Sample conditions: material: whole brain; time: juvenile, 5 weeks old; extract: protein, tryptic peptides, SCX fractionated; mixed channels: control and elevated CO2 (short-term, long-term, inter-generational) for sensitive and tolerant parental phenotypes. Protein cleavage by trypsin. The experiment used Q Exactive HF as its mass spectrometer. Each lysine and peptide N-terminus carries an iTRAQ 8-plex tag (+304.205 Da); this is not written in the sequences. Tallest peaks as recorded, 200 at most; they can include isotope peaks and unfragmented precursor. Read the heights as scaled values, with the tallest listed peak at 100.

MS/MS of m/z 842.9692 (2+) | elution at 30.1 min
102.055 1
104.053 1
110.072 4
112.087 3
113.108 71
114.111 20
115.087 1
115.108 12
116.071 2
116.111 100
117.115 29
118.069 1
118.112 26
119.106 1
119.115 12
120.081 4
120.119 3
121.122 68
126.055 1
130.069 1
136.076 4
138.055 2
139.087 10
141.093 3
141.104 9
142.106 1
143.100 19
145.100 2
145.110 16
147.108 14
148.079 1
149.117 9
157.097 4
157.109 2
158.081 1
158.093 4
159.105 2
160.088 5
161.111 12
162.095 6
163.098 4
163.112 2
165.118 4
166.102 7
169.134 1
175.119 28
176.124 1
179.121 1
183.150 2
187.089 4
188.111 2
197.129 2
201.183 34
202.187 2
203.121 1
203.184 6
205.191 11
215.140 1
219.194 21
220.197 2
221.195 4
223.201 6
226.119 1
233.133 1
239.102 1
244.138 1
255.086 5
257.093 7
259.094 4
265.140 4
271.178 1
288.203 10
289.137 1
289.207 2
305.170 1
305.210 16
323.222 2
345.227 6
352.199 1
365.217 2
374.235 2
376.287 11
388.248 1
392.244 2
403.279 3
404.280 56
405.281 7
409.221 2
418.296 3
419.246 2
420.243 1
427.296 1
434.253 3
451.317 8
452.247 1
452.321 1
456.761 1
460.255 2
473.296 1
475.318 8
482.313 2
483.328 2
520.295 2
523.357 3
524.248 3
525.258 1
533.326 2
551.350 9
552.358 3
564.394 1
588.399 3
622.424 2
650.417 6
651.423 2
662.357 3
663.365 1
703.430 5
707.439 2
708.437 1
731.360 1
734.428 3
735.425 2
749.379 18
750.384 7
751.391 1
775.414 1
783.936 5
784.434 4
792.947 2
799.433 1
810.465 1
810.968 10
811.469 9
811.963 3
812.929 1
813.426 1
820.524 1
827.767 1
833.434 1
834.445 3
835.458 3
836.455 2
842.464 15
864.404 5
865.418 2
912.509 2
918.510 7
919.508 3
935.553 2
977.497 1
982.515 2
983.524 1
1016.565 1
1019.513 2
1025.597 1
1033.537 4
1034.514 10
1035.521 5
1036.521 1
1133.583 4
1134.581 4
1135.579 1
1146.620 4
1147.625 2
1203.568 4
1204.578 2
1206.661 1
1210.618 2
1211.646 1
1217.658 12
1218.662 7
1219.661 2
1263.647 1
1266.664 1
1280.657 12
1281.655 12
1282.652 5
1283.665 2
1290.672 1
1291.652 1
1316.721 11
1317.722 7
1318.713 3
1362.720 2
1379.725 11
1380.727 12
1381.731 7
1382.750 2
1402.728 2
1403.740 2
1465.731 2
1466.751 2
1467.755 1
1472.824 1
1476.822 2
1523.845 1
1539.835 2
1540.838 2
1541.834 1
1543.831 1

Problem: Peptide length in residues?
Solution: 12 amino acid residues.

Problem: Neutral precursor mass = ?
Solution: Using (m/z − 1.00728) × 2, the mass is 1683.924 Da.

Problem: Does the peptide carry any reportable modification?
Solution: Yes. The peptide carries the following: oxidation on M5.

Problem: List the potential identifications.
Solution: VALDM(+15.99)TTLTIMR
Posterior probability: 0.85
Not ruled out: VALDM(+15.99)TTLTMIR 0.10
These differ by one swap of neighbours.

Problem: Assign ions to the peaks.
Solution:
175.119: y1 +R
419.246: y3 +IM
520.295: y4 +T
734.428: y6 +TL
835.458: y7 +T
982.515: y8 +M(+15.99)
1210.618: y10 +LD
1281.655: y11 +A
404.280: b1 +V
475.318: b2 +A
588.399: b3 +L
703.430: b4 +D
157.109: y1-H2O
158.093: y1-NH3
289.137: y2-NH3
918.510: y8-CH4SO
1033.537: y9-CH4SO
1146.620: y10-CH4SO
1217.658: y11-CH4SO
1263.647: y11-H2O
376.287: a1
810.968: prec-CH4SO 2+
834.445: prec-NH3 2+
104.053: imm. M
112.087: imm. R-NH3
305.210: intact tag
113.108: tag reporter
114.111: tag reporter
115.108: tag reporter
116.111: tag reporter
117.115: tag reporter
118.112: tag reporter
119.106: tag reporter
119.115: tag reporter
120.119: tag reporter
121.122: tag reporter
176.124: y1 isotope
405.281: b1 isotope
735.425: y6 isotope
811.469: prec-CH4SO 2+ isotope
811.963: prec-CH4SO 2+ 2nd isotope
836.455: y7 isotope
919.508: y8-CH4SO isotope
983.524: y8 isotope
1147.625: y10-CH4SO isotope
1218.662: y11-CH4SO isotope
1219.661: y11-CH4SO 2nd isotope
1282.652: y11 isotope
1283.665: y11 2nd isotope

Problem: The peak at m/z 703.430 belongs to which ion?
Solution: The ion at m/z 703.430 is b4, corresponding to the first 4 residues (VALD), charge 1+.

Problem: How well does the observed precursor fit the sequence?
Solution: We calculate m/z 842.9676, so the error is +1.9 ppm.